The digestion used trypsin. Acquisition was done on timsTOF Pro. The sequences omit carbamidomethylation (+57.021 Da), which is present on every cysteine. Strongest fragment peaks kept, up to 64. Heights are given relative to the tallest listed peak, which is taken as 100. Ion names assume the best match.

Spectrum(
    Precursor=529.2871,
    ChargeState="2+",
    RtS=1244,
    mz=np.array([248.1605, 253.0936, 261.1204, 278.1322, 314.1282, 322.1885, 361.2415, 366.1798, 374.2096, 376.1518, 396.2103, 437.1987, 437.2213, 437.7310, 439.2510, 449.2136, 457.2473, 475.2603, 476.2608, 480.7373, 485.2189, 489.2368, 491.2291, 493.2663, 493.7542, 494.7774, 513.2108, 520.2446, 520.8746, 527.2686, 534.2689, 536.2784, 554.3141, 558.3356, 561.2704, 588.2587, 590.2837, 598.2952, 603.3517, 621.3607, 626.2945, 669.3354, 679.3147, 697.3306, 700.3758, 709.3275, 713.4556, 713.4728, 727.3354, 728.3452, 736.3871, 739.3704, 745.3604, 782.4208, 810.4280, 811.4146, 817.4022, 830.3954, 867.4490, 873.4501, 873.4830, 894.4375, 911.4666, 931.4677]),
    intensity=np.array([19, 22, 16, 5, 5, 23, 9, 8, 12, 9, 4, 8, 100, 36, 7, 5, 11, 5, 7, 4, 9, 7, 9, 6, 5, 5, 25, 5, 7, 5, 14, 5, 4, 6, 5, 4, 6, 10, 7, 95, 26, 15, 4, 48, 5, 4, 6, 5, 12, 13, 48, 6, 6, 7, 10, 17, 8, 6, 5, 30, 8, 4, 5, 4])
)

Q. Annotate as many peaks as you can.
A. 248.1605 is y2, 361.2415 is y3, 621.3607 is y5, 736.3871 is y6, 873.4501 is y7, 322.1885 is b3, 437.2213 is b4, 534.2689 is b5, 697.3306 is b6, 810.4280 is b7, 911.4666 is b8, 603.3517 is y5-18, 679.3147 is b6-18, 669.3354 is a6, 782.4208 is a7, 253.0936 is internal-HD, 366.1798 is internal-LHD, 374.2096 is internal-PYL, 376.1518 is internal-DPY, 475.2603 is internal-PYLT, 489.2368 is internal-DPYL, 513.2108 is internal-HDPY

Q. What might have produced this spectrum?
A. {"ALHDPYLTK": "99%"}